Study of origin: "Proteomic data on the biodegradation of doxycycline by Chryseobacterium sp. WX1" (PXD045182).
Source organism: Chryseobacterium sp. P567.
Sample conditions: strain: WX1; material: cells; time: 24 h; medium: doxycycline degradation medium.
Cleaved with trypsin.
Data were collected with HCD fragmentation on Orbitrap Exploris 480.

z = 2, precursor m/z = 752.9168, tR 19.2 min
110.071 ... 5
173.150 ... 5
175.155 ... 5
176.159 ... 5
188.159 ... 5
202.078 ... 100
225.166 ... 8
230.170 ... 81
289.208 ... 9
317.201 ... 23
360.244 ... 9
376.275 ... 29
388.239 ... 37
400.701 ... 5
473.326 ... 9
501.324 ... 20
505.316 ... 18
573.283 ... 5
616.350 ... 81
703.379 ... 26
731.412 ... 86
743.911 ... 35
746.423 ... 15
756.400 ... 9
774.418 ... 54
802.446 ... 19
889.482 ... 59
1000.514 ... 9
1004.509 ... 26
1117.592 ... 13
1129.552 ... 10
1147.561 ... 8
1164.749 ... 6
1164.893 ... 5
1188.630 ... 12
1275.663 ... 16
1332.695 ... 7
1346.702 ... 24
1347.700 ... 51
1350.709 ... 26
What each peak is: 376.275 = y1, 505.316 = y2, 731.412 = y4, 802.446 = y5, 889.482 = y6, 1004.509 = y7, 1117.592 = y8, 1188.630 = y9, 317.201 = b1, 388.239 = b2, 501.324 = b3, 616.350 = b4, 703.379 = b5, 774.418 = b6, 1000.514 = b8, 1129.552 = b9, 289.208 = a1, 360.244 = a2, 473.326 = a3, 746.423 = a6, 743.911 = precursor-H2O(2+), 230.170 = whole tag
Leading candidate: (tmt)-SAIDSAPEEK(tmt)
Probability correct: 99%
Modified residues: a TMT 6/10/11-plex tag on the N-terminus and a TMT 6/10/11-plex tag on K10; Calculated mass: 1503.8186 Da; Mass error: +0.3 ppm; Intensity explained: 70%; Order not shown by the fragments: P7-E8